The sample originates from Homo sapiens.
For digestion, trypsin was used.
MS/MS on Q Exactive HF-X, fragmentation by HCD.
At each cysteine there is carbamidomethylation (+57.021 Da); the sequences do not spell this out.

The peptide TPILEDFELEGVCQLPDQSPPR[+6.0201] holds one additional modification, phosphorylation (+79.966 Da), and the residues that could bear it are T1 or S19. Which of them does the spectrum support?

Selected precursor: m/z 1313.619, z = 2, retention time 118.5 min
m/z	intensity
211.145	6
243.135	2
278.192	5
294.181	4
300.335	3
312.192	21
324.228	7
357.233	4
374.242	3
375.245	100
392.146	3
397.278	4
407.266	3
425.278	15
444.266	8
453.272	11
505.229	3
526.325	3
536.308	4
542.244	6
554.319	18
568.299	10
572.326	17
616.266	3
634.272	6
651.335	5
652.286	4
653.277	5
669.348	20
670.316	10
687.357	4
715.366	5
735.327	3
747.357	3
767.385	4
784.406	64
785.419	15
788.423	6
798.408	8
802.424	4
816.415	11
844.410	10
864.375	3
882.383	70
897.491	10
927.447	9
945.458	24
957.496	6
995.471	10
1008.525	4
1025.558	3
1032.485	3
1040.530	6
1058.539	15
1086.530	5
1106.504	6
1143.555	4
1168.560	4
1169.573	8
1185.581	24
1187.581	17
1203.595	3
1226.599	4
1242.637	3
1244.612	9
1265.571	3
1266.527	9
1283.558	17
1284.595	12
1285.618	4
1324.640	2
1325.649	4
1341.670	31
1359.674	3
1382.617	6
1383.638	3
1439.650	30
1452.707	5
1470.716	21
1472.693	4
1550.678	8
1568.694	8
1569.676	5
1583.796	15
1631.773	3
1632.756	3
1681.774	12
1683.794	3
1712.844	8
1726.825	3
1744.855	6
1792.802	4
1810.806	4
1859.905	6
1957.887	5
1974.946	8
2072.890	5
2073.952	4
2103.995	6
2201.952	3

Supporting ion data: y7 at 882.383, b8 at 945.458 and y12 at 1439.650. Fit: S19, not T1. Modified at S19: TPILEDFELEGVCQLPDQS[+79.9663]PPR[+6.0201].

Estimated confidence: 0.99
Explained peaks: 278.19 is y2 +PR[+6.0201] | 375.25 is y3 +P | 542.24 is y4 +S[+79.9663] | 882.38 is y7 +PDQ | 995.47 is y8 +L | 1283.56 is y10 +CQ | 1382.62 is y11 +V | 1439.65 is y12 +G | 1568.69 is y13 +E | 1681.77 is y14 +L | 1810.81 is y15 +E | 1957.89 is y16 +F | 2072.89 is y17 +D | 2201.95 is y18 +E | 312.19 is b3 +TPI | 425.28 is b4 +L | 554.32 is b5 +E | 669.35 is b6 +D | 816.42 is b7 +F | 945.46 is b8 +E | 1058.54 is b9 +L | 1187.58 is b10 +E | 1244.61 is b11 +G | 1631.77 is b14 +VCQ | 1744.86 is b15 +L | 357.23 is y3-18 | 444.27 is y4-98 | 572.33 is y5-98 | 652.29 is y5-18 | 653.28 is y5-17 | 687.36 is y6-98 | 784.41 is y7-98 | 864.38 is y7-18 | 897.49 is y8-98 | 1025.56 is y9-98 | 1106.50 is y9-17 | 1185.58 is y10-98 | 1266.53 is y10-17 | 1341.67 is y12-98 | 1470.72 is y13-98 | 1550.68 is y13-18 | 1583.80 is y14-98 | 1712.84 is y15-98 | 1792.80 is y15-18 | 1859.91 is y16-98 | 1974.95 is y17-98 | 2104.00 is y18-98 | 294.18 is b3-18 | 407.27 is b4-18 | 536.31 is b5-18 | 651.34 is b6-18 | 798.41 is b7-18 | 927.45 is b8-18 | 1040.53 is b9-18 | 1169.57 is b10-18 | 1226.60 is b11-18 | 1726.83 is b15-18 | 526.33 is a5 | 788.42 is a7 | 211.15 is internal-PI | 243.14 is internal-LE | 324.23 is internal-PIL | 392.15 is internal-EDF | 453.27 is internal-PILE | 505.23 is internal-LEDF | 568.30 is internal-PILED | 715.37 is internal-PILEDF